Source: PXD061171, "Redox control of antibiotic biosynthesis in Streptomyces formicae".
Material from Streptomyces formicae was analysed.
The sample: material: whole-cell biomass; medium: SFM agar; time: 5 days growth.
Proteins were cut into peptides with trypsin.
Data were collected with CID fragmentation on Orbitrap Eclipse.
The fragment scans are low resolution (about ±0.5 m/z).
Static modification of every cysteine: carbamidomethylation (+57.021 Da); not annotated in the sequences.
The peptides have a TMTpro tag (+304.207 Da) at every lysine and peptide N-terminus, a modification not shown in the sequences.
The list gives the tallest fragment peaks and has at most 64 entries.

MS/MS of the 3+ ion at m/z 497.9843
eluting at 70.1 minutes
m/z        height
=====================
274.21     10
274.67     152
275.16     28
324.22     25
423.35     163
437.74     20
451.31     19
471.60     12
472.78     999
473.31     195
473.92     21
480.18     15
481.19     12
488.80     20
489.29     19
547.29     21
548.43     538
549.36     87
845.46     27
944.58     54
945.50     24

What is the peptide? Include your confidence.
1) AGGELLVPK [99%]

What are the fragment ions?
472.78 b7++; 548.43 y2; 423.35 b6++; 274.67 y2++; 549.36 y2 iso1; 944.58 b7; 845.46 b6; 324.22 y3++; 945.50 b7 iso1; 437.74 y5++; 451.31 y1

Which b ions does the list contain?
b6 and b7.

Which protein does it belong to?
Aminotransferase (KY5_1773, A0A291Q4X3), residues 113 to 121.